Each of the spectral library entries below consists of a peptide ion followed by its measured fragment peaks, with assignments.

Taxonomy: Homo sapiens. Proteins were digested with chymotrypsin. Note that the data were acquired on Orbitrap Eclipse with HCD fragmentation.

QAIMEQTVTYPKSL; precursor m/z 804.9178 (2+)
129.102 : 14
136.076 : 5 immonium Y
155.081 : 7
172.108 : 11 a2
182.092 : 7 b2-H2O
199.180 : 4
200.103 : 18 b2
226.155 : 34 int(PK)
261.090 : 7 int(ME)
295.176 : 6 b3-H2O
296.161 : 9 b3-NH3
313.187 : 23 b3
347.229 : 7 y3
351.203 : 6
389.149 : 4 int(MEQ)
389.218 : 4 int(YPK)
414.236 : 100
426.271 : 3 y4-H2O
427.201 : 4 b4-NH3
444.281 : 42 y4
556.246 : 3 b5-NH3
607.343 : 10 y5
708.389 : 8 y6
767.338 : 4
784.365 : 4 b7-H2O
785.358 : 3 b7-NH3
796.409 : 4 parent-NH3++
807.456 : 4 y7
908.502 : 6 y8
966.465 : 5
984.475 : 5 b9-H2O
1036.558 : 5 y9
1129.529 : 4
1130.533 : 4
1147.553 : 4 b10-H2O
1165.593 : 8 y10
1296.636 : 10 y11
1297.638 : 10 y11 13C
1409.719 : 4 y12
1410.718 : 5 y12 13C
Match confidence: firm, 99%